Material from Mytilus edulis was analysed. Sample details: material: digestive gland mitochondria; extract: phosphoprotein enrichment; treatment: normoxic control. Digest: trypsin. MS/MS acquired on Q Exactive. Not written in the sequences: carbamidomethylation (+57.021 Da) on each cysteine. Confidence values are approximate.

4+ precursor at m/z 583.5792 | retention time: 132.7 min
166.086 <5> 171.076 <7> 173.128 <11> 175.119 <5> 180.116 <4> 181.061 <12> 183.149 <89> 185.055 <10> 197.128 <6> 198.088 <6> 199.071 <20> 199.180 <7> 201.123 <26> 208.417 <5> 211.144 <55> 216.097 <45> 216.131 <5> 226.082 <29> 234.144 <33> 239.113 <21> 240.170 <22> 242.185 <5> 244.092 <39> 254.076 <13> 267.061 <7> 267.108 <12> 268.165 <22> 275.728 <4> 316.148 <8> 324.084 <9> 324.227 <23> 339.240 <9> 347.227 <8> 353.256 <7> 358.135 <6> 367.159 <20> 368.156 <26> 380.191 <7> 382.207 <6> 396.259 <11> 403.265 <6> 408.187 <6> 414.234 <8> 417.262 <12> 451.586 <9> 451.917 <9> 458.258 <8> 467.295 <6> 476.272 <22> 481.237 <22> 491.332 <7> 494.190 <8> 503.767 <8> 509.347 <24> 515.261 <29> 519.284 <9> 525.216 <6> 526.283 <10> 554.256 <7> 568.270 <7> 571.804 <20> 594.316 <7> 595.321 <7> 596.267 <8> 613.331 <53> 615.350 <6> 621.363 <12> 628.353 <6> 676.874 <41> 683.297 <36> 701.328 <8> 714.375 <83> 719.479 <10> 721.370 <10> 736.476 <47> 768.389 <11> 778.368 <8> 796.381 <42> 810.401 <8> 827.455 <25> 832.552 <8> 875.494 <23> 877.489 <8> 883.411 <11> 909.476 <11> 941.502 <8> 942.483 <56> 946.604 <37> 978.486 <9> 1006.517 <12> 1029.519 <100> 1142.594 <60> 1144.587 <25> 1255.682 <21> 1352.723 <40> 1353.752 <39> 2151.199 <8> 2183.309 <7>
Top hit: NEGGLGPIKIPLLSDITHEISK - 0.99
Elemental formula: C104H175N27O33
Precursor error: +1.3 ppm
Explained intensity: 61%
Bonds covered: 13 of 21
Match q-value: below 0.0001
Order not shown by the fragments: N1-E2, L5-I10, S21-K22
Ions assigned:
- internal LS-CO, 173.13
- internal PI-CO, 183.15
- internal LS, 201.12
- internal PI, 211.14
- a2, 216.10
- y2-H2O, 216.13
- b2-H2O, 226.08
- y2, 234.14
- internal TH, 239.11
- internal IK, 242.19
- b2, 244.09
- internal HE, 267.11
- internal LGP, 268.17
- internal LSD, 316.15
- internal IPL, 324.23
- internal PIK, 339.24
- y3, 347.23
- b4, 358.14
- internal THE, 368.16
- internal HEI, 380.19
- internal GPIK, 396.26
- y7²⁺, 414.23
- y12³⁺, 451.59
- y12³⁺ isotope, 451.92
- y4-H2O, 458.26
- y4, 476.27
- internal ITHE, 481.24
- y9²⁺, 515.26
- internal PLLSD, 526.28
- y10²⁺, 571.80
- y5-H2O, 595.32
- y5, 613.33
- y11²⁺, 628.35
- y12²⁺, 676.87
- y6, 714.38
- y7, 827.46
- y8, 942.48
- y9, 1029.52
- y10, 1142.59
- y11, 1255.68
- y12, 1352.72